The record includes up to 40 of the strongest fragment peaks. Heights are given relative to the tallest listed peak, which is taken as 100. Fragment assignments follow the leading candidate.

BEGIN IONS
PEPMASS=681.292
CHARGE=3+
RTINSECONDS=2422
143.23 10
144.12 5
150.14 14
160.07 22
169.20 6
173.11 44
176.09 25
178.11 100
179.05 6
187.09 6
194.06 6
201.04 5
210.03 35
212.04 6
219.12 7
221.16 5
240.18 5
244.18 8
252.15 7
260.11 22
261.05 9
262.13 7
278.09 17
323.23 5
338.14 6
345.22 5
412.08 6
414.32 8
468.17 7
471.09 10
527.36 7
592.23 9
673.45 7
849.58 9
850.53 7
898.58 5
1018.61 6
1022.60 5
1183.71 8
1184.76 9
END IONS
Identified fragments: 173.11 = y2, 244.18 = y3, 849.58 = y16²⁺, 345.22 = b3, 592.23 = b5, 240.18 = b2-H2O
Putative IDs:
1. C[Carbamidomethyl]PSSC[Carbamidomethyl]PATC[Carbamidomethyl]PPKPPTC[Carbamidomethyl]APG | leaning
Observed mass: 2040.854 Da

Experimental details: Protein digestion was performed with trypsin. Ion dissociation was performed by HCD. The fragment scans are low resolution (about ±0.5 m/z).